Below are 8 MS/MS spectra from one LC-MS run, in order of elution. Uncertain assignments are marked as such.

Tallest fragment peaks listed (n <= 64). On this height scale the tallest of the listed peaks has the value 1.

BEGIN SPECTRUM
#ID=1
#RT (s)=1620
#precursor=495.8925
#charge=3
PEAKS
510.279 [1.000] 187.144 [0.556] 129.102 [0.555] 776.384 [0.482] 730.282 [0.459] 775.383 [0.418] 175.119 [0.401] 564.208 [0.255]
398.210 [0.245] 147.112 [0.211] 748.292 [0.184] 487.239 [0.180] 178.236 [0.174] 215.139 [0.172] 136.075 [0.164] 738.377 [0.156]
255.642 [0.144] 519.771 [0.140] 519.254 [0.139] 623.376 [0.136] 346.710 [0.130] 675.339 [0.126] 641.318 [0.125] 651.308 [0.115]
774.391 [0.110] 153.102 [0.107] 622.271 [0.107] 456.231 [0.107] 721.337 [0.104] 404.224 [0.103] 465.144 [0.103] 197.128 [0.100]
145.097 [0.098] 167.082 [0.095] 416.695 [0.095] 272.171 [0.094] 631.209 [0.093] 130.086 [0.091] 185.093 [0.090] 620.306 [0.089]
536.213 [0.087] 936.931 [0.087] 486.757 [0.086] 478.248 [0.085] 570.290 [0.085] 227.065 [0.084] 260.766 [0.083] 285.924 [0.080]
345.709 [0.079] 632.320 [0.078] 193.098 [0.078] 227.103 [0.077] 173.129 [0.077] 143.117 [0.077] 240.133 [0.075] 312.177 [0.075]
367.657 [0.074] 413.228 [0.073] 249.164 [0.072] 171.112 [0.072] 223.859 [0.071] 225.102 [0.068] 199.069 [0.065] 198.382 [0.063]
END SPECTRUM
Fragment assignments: y1 +R at 175.12, y2 +H at 312.18, y3 +T at 413.23, y4 +P at 510.28, y4²⁺ at 255.64, y5 +M at 641.32, y6 +P at 738.38, b2 +VP at 197.13, b5 +S[+79.9663]EA at 564.21, b7 +PS at 748.29, y6-NH3 at 721.34, b7-H2O at 730.28, a5 at 536.21
Interpretation: VPS[+79.9663]EAPSPMPTHR
ID confidence: weak, 55%
Alternatives: VPSEAPS[+79.9663]PMPTHR [weak, 45%]
The doubt is over which residue is modified.

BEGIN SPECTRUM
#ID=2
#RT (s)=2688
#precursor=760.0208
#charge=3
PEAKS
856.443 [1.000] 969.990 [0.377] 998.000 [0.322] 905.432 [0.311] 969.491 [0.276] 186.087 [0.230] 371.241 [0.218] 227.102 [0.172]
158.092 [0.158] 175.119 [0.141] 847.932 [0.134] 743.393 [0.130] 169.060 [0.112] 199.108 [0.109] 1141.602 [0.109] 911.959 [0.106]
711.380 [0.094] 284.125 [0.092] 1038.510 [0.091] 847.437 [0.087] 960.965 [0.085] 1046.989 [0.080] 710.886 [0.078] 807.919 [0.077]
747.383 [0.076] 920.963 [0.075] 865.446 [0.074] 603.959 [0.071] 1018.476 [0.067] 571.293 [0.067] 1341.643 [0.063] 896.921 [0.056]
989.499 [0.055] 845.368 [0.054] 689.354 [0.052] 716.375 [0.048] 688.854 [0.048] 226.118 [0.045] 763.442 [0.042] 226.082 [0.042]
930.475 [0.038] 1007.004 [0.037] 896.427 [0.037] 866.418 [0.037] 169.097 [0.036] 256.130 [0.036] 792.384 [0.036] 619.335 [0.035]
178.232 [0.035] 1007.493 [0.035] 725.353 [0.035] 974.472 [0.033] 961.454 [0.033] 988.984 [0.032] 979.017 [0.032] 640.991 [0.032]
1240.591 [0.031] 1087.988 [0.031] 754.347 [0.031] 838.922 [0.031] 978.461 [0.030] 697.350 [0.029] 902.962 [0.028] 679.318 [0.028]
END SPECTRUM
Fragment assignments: y1 +R at 175.12, y3 +PV at 371.24, y14²⁺ at 792.38, y16²⁺ +PE at 905.43, y18²⁺ +PE at 1018.48, y18³⁺ at 679.32, y19²⁺ +G at 1046.99, b2 +NA at 186.09, y7-H3PO4 at 747.38, y11-H3PO4 at 1141.60, y14-H3PO4²⁺ at 743.39, y15-H3PO4²⁺ at 807.92, y16-H3PO4²⁺ at 856.44, y16-H2O²⁺ at 896.43, y16-NH3²⁺ at 896.92, y17-H3PO4²⁺ at 920.96, y18-H3PO4²⁺ at 969.49, y19-H3PO4²⁺ at 998.00, b2-NH3 at 169.06, b3-NH3 at 226.08, a2 at 158.09, precursor-NH3³⁺ at 754.35, internal PE-CO at 199.11, internal AGP at 226.12, internal PE at 227.10, internal GPE at 284.13, y18-H3PO4²⁺ M+1 at 969.99
Interpretation: NAGPEPETSRPSPLGSYS[+79.9663]PVR
ID confidence: moderate, 80%
Alternatives: NAGPEPETSRPSPLGS[+79.9663]YSPVR [very weak, 15%]
The doubt is over which residue is modified.

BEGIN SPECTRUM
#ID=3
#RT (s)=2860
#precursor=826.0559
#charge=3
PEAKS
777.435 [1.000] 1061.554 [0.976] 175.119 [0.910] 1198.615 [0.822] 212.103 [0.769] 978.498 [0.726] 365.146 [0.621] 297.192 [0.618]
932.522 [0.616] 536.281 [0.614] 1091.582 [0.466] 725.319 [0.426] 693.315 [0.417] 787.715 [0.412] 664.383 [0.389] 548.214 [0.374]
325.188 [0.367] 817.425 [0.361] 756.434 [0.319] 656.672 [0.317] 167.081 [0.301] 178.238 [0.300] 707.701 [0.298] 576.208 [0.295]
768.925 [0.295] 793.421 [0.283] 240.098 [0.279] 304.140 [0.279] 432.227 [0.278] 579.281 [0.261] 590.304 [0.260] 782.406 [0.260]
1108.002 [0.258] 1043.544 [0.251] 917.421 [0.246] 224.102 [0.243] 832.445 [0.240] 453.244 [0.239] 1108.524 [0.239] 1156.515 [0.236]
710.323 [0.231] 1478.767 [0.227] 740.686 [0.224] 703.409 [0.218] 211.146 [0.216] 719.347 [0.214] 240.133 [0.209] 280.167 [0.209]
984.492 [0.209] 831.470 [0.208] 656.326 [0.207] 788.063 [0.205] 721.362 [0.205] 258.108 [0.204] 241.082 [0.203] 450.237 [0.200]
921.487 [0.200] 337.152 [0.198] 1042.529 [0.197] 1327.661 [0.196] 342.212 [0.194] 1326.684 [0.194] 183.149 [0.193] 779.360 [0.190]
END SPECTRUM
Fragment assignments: y1 +R at 175.12, y4 +PTY at 536.28, y5 +K at 664.38, y6 +E at 793.42, y7 +Q at 921.49, y8 +G at 978.50, y9 +L at 1091.58, y15²⁺ at 832.45, b2 +EQ at 258.11, b2-H2O at 240.10, b2-NH3 at 241.08, b3-H2O at 337.15
Interpretation: EQPGS[+79.9663]PHSVSGEILGQEKPTYR
ID confidence: moderate, 65%
Alternatives: EQPGSPHSVS[+79.9663]GEILGQEKPTYR [very weak, 20%]; EQPGSPHS[+79.9663]VSGEILGQEKPTYR [very weak, 5%]
The doubt is over which residue is modified.

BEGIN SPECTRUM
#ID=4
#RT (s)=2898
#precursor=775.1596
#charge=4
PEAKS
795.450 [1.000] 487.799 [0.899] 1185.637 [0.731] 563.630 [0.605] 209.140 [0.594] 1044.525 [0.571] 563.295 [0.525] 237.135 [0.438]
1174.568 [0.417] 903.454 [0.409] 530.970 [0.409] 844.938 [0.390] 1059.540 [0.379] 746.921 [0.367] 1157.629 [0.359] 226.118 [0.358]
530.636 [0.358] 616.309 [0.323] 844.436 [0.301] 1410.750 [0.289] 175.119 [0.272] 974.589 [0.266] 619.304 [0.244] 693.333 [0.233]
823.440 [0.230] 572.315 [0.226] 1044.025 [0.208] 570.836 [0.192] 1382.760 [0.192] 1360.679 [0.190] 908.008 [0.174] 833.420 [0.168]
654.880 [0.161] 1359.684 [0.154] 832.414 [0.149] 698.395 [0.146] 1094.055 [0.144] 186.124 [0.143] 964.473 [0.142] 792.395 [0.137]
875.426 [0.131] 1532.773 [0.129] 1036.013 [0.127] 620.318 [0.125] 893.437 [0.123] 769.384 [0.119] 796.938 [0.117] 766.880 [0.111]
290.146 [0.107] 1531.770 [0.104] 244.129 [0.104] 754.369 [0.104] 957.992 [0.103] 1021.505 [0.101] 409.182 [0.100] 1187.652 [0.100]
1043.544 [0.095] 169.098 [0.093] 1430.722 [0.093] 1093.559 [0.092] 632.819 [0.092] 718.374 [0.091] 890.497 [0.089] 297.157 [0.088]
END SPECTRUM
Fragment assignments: y1 +R at 175.12, y9 at 974.59, y9²⁺ at 487.80, y16²⁺ at 844.44, y16³⁺ at 563.30, b3 +AAT at 244.13, b6 +ATR at 572.32, b9 +PPG at 823.44, b13 at 1185.64, b15 +PQ at 1410.75, y11-H3PO4²⁺ at 570.84, y13-H3PO4²⁺ at 654.88, y14-H3PO4²⁺ at 698.40, y15-H3PO4²⁺ at 746.92, y16-H3PO4²⁺ at 795.45, y18-H3PO4²⁺ at 908.01, b3-H2O at 226.12, b4-H2O at 297.16, a15 at 1382.76, internal PA at 169.10, y16³⁺ M+1 at 563.63, y16²⁺ M+1 at 844.94
Interpretation: AATATRPPGPPPAPQPPSPAPS[+79.9663]PPPRPALAR
ID confidence: strong, 90%
Probable co-eluting peptide: HVGDLGNVTAGKDGVANVSIEDR, charge 3, m/z 775.06; its peaks: b2 at 237.14, y2 at 290.15, b4 at 409.18, y5 at 619.30, b7 at 693.33, y6 at 718.37, b8 at 792.40, y7 at 832.41, y8 at 903.45, b11 at 1021.51, y10 at 1059.54, y11 at 1174.57, y13 at 1359.68, y14 at 1430.72, y15 at 1531.77

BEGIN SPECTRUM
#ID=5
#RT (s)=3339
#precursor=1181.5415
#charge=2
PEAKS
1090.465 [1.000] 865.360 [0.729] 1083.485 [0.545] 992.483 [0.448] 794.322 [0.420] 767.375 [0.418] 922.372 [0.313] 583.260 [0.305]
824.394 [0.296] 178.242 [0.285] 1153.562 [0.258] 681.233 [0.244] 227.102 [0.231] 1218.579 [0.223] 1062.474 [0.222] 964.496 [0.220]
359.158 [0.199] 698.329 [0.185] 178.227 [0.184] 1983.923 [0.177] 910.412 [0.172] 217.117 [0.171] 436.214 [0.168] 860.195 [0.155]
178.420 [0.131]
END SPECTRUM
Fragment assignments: y2 +TP at 217.12, b6 at 681.23, b7 +L at 794.32, b8 +A at 865.36, b9 +G at 922.37, b11 +PA at 1090.47, b6-H3PO4 at 583.26, b8-H3PO4 at 767.38, b9-H3PO4 at 824.39, b11-H3PO4 at 992.48, b13-H3PO4 at 1218.58, a11 at 1062.47, internal PE at 227.10, internal EQT at 359.16, internal PETLEQ at 698.33
Interpretation: RGS[+79.9663]GQDLAGPAPETLEQTEGATP
ID confidence: strong, 90%

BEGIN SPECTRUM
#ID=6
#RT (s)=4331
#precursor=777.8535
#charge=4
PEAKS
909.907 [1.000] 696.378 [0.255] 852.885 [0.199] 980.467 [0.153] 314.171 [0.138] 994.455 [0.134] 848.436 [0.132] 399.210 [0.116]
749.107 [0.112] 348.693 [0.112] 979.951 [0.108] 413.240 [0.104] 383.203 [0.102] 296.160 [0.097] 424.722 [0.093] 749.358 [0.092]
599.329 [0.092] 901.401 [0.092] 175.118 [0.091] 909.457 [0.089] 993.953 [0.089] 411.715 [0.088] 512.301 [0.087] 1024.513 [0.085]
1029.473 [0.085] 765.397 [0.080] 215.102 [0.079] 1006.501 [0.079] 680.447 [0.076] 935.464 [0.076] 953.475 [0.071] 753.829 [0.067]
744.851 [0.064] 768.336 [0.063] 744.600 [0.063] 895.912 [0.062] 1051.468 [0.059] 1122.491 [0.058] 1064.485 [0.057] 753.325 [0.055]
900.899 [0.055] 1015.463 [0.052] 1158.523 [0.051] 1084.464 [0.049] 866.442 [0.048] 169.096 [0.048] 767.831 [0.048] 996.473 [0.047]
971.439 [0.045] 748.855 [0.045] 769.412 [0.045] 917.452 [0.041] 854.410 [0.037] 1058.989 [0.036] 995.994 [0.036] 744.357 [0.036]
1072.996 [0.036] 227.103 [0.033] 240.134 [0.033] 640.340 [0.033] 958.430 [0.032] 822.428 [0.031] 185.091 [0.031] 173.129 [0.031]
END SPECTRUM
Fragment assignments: y1 +R at 175.12, y3 +SH at 399.21, y4 +L at 512.30, y5 +S at 599.33, y6 +P at 696.38, y6²⁺ at 348.69, y9 +STS[+79.9663] at 1051.47, y10 +A at 1122.49, y7-H3PO4 at 765.40, y7-H3PO4²⁺ at 383.20, y8-H3PO4 at 866.44, y9-H3PO4 at 953.48, y10-H3PO4 at 1024.51, y18-H3PO4²⁺ at 854.41, internal PAA at 240.13
Interpretation: AT[+79.9663]VVVEATEPEPSGSIGNPAASTS[+79.9663]PSLSHR
ID confidence: weak, 45%
Alternatives: ATVVVEAT[+79.9663]EPEPSGSIGNPAASTS[+79.9663]PSLSHR [very weak, 20%]; ATVVVEATEPEPSGS[+79.9663]IGNPAASTS[+79.9663]PSLSHR [very weak, 10%]; ATVVVEATEPEPS[+79.9663]GSIGNPAASTS[+79.9663]PSLSHR [very weak, 10%]
The doubt is over which residue is modified.

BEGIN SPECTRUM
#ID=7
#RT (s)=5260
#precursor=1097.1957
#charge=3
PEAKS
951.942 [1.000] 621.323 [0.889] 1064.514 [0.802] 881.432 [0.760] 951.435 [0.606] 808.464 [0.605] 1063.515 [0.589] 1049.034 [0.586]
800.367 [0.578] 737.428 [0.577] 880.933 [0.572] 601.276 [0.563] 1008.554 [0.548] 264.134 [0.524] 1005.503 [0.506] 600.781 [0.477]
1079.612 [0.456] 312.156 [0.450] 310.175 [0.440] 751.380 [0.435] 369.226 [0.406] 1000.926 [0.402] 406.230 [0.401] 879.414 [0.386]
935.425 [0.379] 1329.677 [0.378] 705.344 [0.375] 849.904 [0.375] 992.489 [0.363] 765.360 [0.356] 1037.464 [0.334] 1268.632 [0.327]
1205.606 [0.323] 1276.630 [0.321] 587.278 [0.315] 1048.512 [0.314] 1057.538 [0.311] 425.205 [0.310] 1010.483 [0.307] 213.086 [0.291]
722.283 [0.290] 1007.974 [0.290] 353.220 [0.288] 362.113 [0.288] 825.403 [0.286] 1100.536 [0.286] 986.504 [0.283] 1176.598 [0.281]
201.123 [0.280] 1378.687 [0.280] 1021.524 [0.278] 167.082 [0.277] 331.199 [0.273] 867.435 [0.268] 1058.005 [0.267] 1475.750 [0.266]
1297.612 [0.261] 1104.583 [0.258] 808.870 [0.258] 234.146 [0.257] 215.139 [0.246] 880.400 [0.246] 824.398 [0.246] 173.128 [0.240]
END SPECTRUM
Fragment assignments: y2 +YK at 310.18, y3 +D at 425.21, y5 +PV at 621.32, y7 +EE at 879.41, y8 +L at 992.49, y9 +A at 1063.52, y10 +L at 1176.60, y13 +ADL at 1475.75, b2 +VT at 201.12, b6 at 751.38, b3-NH3 at 312.16, b10-H3PO4²⁺ at 600.78, b13-H3PO4²⁺ at 765.36, b14-H3PO4²⁺ at 808.87, b17-H3PO4²⁺ at 951.44, b18-H3PO4²⁺ at 1007.97, b19-H3PO4²⁺ at 1064.51, a2 at 173.13, b17-H3PO4²⁺ M+1 at 951.94
Interpretation: VTQREHS[+79.9663]NEHVTESVADLLALEEPVDYK isolated at M+1
ID confidence: strong, 90%

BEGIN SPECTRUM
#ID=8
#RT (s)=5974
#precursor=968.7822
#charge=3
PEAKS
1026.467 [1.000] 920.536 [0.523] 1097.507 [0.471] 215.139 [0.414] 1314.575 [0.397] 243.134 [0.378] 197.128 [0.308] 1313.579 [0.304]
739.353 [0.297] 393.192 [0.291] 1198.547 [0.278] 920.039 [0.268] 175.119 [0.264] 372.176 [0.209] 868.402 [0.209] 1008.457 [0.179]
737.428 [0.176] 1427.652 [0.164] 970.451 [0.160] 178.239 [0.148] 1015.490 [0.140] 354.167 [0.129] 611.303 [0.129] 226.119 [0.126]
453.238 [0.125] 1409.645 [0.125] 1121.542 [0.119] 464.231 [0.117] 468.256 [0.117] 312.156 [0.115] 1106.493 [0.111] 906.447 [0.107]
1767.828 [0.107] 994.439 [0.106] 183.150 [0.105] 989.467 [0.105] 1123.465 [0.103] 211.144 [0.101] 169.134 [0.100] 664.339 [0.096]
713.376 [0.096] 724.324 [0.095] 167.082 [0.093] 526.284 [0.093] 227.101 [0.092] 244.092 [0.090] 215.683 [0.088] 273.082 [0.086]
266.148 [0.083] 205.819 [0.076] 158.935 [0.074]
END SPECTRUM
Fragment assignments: y1 +R at 175.12, y3 +SM at 393.19, y4 +A at 464.23, y5 +F at 611.30, y6 +Q at 739.35, y7 +E at 868.40, y9 +GT at 1026.47, y10 +A at 1097.51, y11 +T at 1198.55, y12 +D at 1313.58, b2 +EI at 243.13, b3 +E at 372.18, b10 at 1123.47, y9-H2O at 1008.46, y13-NH3 at 1409.65, b3-H2O at 354.17, b4-H2O at 453.24, a2 at 215.14, y12 M+1 at 1314.58
Interpretation: EIEVDSS[+79.9663]PSVLEILDTAGTEQFASMR
ID confidence: moderate, 70%
Alternatives: EIEVDS[+79.9663]SPSVLEILDTAGTEQFASMR [very weak, 15%]; EIEVDSSPS[+79.9663]VLEILDTAGTEQFASMR [very weak, 10%]
The doubt is over which residue is modified.

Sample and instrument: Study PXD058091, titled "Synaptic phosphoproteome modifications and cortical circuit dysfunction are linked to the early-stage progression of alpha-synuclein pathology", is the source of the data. Material from Mus musculus was analysed. Conditions of this sample: strain: C57; material: sensorimotor cortex homogenate; treatment: alpha-synuclein preformed fibrils; time: 3 months post-injection; extract: phosphopeptide enrichment (PolyMAC). Protease: trypsin. Instrument: Orbitrap Fusion Lumos; fragmentation: HCD.